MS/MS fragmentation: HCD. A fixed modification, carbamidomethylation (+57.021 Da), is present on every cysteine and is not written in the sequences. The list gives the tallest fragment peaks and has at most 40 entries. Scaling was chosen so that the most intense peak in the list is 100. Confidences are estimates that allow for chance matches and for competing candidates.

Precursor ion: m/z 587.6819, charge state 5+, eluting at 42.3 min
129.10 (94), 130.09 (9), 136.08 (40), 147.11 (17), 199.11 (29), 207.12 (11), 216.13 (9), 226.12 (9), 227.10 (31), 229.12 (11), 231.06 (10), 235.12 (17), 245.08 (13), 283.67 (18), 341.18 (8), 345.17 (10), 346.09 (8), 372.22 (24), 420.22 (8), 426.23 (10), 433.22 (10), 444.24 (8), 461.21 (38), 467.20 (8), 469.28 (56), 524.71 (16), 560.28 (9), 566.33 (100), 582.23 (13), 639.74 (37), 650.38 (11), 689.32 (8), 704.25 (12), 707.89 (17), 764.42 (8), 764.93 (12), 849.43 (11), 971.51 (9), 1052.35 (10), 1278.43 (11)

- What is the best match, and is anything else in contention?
  1) PEPHVEEDDDDELDSKLNYKPPPQK - 0.99

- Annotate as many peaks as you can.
  129.10: y1-H2O | 130.09: y1-NH3 | 136.08: immonium Y | 147.11: y1 | 199.11: a2 | 207.12: int PH-CO | 216.13: int SK | 226.12: int PQ | 227.10: b2 | 229.12: int VE | 231.06: int DD | 235.12: int PH | 245.08: int ED | 283.67: y5++ | 345.17: b6++ | 346.09: int DDD | 372.22: y3 | 420.22: int PPPQ | 433.22: a4 | 444.24: int LDSK | 461.21: b4 | 467.20: b8++ | 469.28: y4 | 524.71: b9++ | 560.28: b5 | 566.33: y5 | 582.23: b10++ | 639.74: b11++ | 650.38: y11++ | 689.32: b6 | 707.89: y12++

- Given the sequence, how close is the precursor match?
  The expected m/z is 587.6786, making the error +5.6 ppm.

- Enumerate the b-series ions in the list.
  b2, b4, b5, b6, b8, b9, b10 and b11.

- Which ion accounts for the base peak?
  The peak at m/z 566.33 is y5: the last 5 residues (PPPQK), charge 1+.

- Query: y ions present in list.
  y1, y3, y4, y5, y11 and y12.